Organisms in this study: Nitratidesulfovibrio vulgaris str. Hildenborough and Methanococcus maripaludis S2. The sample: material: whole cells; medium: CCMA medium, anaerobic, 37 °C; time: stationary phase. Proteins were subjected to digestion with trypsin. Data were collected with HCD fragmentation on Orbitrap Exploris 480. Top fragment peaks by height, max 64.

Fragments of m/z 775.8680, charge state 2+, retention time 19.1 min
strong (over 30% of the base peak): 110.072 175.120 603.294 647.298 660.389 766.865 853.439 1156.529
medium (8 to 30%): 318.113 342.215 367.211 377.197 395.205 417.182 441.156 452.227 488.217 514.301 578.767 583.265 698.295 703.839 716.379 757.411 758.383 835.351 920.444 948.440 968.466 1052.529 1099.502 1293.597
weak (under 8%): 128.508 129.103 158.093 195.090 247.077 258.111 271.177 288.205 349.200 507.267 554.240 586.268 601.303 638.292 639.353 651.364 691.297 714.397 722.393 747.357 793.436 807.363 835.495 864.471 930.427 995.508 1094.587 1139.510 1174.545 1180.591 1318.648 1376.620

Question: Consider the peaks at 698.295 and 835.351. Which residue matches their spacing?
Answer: Subtraction gives 137.056, which matches the residue mass of histidine (H) (137.059).

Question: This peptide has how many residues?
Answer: It has 14 residues.

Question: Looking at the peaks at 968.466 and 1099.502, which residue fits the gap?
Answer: Delta = 131.036; match: methionine (M) (residue mass 131.040).

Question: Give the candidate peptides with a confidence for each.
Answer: GSIHGMDHLPEAMR, probability 99%

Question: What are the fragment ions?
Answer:
m/z 175.120: y1
m/z 377.197: y3
m/z 603.294: y5
m/z 716.379: y6
m/z 853.439: y7
m/z 968.466: y8
m/z 1099.502: y9
m/z 1156.529: y10
m/z 578.767: y10++
m/z 1293.597: y11
m/z 647.298: y11++
m/z 703.839: y12++
m/z 747.357: y13++
m/z 395.205: b4
m/z 452.227: b5
m/z 583.265: b6
m/z 698.295: b7
m/z 835.351: b8
m/z 948.440: b9
m/z 1174.545: b11
m/z 1376.620: b13
m/z 158.093: y1-NH3
m/z 586.268: y5-NH3
m/z 1139.510: y10-NH3
m/z 638.292: y11-H2O++
m/z 930.427: b9-H2O
m/z 367.211: a4
m/z 807.363: a8
m/z 920.444: a9
m/z 766.865: precursor-H2O++
m/z 195.090: int(HG)
m/z 247.077: int(MD)
m/z 441.156: int(HGMD)
m/z 110.072: immonium H
Probable second peptide in the scan: EQLQGMAAAHPELR (2+), giving b2 258.111, y2 288.205, y4 514.301, y5 651.364, y6 722.393, y7 793.436, y8 864.471, y9 995.508, y10 1052.529, y11 1180.591